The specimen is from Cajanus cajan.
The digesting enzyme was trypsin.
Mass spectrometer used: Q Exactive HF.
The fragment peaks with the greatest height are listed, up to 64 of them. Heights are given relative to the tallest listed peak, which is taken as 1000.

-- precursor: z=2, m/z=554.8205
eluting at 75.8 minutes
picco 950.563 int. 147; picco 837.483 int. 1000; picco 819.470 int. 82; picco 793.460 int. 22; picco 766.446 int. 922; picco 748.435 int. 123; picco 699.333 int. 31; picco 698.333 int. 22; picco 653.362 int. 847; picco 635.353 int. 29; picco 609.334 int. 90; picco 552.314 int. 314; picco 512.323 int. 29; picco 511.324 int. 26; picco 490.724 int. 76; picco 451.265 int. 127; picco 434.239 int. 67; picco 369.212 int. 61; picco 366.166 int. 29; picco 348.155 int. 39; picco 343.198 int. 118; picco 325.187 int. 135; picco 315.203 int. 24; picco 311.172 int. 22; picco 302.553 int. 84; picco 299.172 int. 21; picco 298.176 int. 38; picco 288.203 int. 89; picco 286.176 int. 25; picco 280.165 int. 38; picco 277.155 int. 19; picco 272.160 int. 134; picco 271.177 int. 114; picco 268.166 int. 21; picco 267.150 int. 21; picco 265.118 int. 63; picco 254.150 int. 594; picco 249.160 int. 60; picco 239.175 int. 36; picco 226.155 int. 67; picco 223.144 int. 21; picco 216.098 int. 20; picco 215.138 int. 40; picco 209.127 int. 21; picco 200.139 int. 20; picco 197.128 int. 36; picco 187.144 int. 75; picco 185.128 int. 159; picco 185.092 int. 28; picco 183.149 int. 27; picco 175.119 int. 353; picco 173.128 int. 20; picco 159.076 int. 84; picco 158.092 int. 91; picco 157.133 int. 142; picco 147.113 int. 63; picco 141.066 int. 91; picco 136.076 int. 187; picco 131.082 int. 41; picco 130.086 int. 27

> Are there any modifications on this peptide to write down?
No reportable modification.

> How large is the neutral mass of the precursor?
1107.626 Da; that is (m/z − 1.00728) times 2.

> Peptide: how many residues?
10 residues in total.

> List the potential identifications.
* GTIALTTYLR [almost certain]

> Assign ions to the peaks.
175.119 → y1+
288.203 → y2+
451.265 → y3+
552.314 → y4+
653.362 → y5+
766.446 → y6+
837.483 → y7+
950.563 → y8+
159.076 → b2+
272.160 → b3+
343.198 → b4+
158.092 → y1-NH3+
271.177 → y2-NH3+
434.239 → y3-NH3+
635.353 → y5-H2O+
748.435 → y6-H2O+
819.470 → y7-H2O+
141.066 → b2-H2O+
254.150 → b3-H2O+
325.187 → b4-H2O+
131.082 → a2+
315.203 → a4+
157.133 → internal IA-CO
185.128 → internal IA
187.144 → internal TI-CO
197.128 → internal TI-H2O
215.138 → internal TI
249.160 → internal YL-CO
265.118 → internal TY
268.166 → internal TIA-H2O
277.155 → internal YL
286.176 → internal TIA
348.155 → internal TTY-H2O
366.166 → internal TTY
136.076 → Imm-Y

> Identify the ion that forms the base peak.
It is y7+ at m/z 837.483: the last 7 residues (ALTTYLR), charge 1+.

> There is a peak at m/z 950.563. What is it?
That's y8+ at m/z 950.563, in other words the last 8 residues (IALTTYLR), charge 1+.

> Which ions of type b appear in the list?
b2, b3 and b4.

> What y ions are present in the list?
y1, y2, y3, y4, y5, y6, y7 and y8.